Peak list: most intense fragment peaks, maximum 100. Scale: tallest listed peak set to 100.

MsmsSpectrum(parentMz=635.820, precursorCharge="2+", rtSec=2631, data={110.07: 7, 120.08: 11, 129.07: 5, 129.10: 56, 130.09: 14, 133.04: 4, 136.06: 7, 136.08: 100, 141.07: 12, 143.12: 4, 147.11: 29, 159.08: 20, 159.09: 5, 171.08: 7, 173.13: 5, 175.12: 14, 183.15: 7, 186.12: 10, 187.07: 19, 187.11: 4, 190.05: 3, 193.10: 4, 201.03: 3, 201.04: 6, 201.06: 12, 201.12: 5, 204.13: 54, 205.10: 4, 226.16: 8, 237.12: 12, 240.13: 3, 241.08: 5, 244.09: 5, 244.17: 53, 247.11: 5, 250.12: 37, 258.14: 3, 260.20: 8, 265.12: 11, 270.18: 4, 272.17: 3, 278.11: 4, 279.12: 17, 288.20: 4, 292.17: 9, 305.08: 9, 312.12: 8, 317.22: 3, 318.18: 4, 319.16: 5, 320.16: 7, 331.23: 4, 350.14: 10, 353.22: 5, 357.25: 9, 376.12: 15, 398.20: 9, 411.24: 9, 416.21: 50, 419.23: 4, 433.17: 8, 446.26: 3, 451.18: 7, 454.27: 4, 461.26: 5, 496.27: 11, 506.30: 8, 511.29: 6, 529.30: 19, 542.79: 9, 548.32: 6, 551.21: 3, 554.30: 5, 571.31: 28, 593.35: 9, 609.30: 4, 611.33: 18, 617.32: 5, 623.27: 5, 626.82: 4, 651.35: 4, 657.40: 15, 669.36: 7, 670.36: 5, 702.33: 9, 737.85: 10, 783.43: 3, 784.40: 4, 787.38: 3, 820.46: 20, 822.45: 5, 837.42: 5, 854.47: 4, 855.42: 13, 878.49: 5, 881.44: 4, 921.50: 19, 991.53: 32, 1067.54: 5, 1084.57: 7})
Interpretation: GEYTYKLPDGK (0.99)
Formula: C58H87N13O19
Monoisotopic mass: 1269.6241 Da
Organism: Tenebrio molitor
Precursor neutral mass: 1269.625 Da
Residues the ladder does not order: G1-E2
Identified fragments: 147.11 is y1, 204.13 is y2, 319.16 is y3, 416.21 is y4, 529.30 is y5, 657.40 is y6, 820.46 is y7, 921.50 is y8, 461.26 is y8^2, 1084.57 is y9, 542.79 is y9^2, 187.07 is b2, 350.14 is b3, 451.18 is b4, 855.42 is b7, 129.10 is y1-H2O, 130.09 is y1-NH3, 186.12 is y2-H2O, 187.11 is y2-NH3, 398.20 is y4-H2O, 511.29 is y5-H2O, 1067.54 is y9-NH3, 433.17 is b4-H2O, 837.42 is b7-H2O, 159.08 is a2, 237.12 is YT-CO internal, 247.11 is YT-H2O internal, 265.12 is YT internal, 292.17 is YK internal, 454.27 is KLPD internal, 506.30 is TYKL internal, 136.08 is immonium Y

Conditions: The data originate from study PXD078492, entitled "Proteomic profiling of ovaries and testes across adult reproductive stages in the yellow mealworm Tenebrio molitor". The sample comes from Tenebrio molitor. The sample: material: ovary; time: 1 days post-eclosion. Proteins were digested with trypsin. Acquisition details: instrument Q Exactive HF, fragmentation HCD.